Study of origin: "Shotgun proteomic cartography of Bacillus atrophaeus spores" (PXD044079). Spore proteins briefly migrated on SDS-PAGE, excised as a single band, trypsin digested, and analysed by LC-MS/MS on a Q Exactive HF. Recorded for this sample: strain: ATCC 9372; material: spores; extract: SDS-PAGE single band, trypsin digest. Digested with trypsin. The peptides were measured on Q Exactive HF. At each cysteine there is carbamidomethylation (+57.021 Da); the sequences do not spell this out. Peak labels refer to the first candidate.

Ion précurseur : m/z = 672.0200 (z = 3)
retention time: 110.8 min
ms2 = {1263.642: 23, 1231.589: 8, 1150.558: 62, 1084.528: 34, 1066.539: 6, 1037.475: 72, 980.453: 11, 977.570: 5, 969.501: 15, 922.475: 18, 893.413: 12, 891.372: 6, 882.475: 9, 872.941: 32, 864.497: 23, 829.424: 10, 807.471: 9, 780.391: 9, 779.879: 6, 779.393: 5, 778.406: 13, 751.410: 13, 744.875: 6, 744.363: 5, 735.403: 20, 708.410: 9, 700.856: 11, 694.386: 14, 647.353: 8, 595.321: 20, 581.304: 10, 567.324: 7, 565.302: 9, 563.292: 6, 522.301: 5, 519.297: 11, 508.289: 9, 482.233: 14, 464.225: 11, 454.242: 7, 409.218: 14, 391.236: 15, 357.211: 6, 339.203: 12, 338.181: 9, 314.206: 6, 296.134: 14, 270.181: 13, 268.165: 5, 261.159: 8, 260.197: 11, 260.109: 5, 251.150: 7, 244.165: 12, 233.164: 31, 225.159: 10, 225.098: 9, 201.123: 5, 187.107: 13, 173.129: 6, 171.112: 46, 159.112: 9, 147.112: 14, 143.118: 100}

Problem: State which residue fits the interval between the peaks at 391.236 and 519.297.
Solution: Taking the difference yields 128.061, in agreement with glutamine (Q), residue mass 128.059.

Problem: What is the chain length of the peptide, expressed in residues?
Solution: Peptide length = 19 residues.

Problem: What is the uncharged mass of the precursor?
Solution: 2013.038 Da [(m/z − 1.00728) × 3].

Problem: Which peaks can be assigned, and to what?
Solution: 147.112 -> y1 +K, 260.197 -> y2 +I, 391.236 -> y3 +M, 519.297 -> y4 +Q, 647.353 -> y5 +Q, 893.413 -> y7 +DM, 980.453 -> y8 +S, 1037.475 -> y9 +G, 1150.558 -> y10 +I, 1263.642 -> y11 +I, 700.856 -> y12++ +H, 744.363 -> y13++ +S, 779.879 -> y14++ +A, 829.424 -> y15++ +V, 872.941 -> y16++ +S, 922.475 -> y17++ +V, 171.112 -> b2 +GI, 270.181 -> b3 +V, 357.211 -> b4 +S, 751.410 -> b8, 864.497 -> b9 +I, 977.570 -> b10 +I, 339.203 -> b4-H2O, 143.118 -> a2, 159.112 -> int(VS-CO), 187.107 -> int(VS), 225.098 -> int(SH), 251.150 -> int(HI), 260.109 -> int(MQ), 296.134 -> int(ASH), 338.181 -> int(SHI), 409.218 -> int(ASHI)

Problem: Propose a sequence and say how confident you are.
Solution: GIVSVASHIIGSDMQQMIK - near certain

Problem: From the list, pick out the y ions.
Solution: y1, y2, y3, y4, y5, y7, y8, y9, y10, y11, y12, y13, y14, y15, y16 and y17.

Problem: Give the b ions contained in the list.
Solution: b2, b3, b4, b8, b9 and b10.